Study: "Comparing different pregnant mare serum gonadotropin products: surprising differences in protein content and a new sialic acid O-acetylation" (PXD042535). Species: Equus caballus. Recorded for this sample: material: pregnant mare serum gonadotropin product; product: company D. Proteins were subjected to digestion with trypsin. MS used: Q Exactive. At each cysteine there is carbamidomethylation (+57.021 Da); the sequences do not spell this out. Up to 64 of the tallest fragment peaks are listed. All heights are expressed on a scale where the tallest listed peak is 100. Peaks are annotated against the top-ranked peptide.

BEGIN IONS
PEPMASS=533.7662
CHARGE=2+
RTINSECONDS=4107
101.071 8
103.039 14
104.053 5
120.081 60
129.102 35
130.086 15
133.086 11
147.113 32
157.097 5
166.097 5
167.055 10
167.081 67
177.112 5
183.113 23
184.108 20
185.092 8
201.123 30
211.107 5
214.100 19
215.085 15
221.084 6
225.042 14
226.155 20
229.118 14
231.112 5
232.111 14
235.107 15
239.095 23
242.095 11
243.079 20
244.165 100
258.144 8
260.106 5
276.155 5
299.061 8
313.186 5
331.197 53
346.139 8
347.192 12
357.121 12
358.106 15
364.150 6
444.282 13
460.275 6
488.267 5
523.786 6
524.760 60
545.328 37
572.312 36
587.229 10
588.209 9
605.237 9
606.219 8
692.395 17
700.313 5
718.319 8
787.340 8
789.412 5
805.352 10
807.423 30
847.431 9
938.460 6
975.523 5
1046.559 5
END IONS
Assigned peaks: 244.165: y(2); 167.081: int SP-H2O; 524.760: precursor-H2O 2+; 120.081: imm. F; 331.197: y(3); 545.328: y(5); 129.102: y(1)-H2O; 147.113: y(1); 201.123: int LS; 807.423: y(7); 183.113: int LS-H2O; 226.155: y(2)-H2O; 243.079: b(2)-NH3; 692.395: y(6); 358.106: b(3)-NH3; 130.086: y(1)-NH3; 232.111: a(2); 444.282: y(4); 357.121: b(3)-H2O; 242.095: b(2)-H2O; 805.352: b(7)-H2O; 605.237: b(5)-H2O; 185.092: int SP; 101.071: a(1); 346.139: int DFT-H2O; 606.219: b(5)-NH3; 718.319: b(6)-H2O; 364.150: int DFT; 938.460: y(8); 789.412: y(7)-H2O; 313.186: y(3)-H2O; 104.053: imm. M; 260.106: b(2); 157.097: int SP-CO
Ranking:
- QMDFTLSPK (near certain, 99%)
Modified residues: none; Chemical formula: C47H75N11O15S; Calculated monoisotopic mass: 1065.5165 Da; Explained intensity: 70%; Backbone bonds with an ion: 8 of 8; Protein match: Maltase-glucoamylase (MGAM, A0A3Q2LDB5); Position in protein: 1314-1322; Order not shown by the fragments: none
Likely interfering peptide: EVIDPAKCNLLAEK (3+, m/z 533.95): 229.118: b(2); 276.155: y(2); 347.192: y(3); 460.275: y(4); 847.431: y(7); 975.523: y(8); 1046.559: y(9)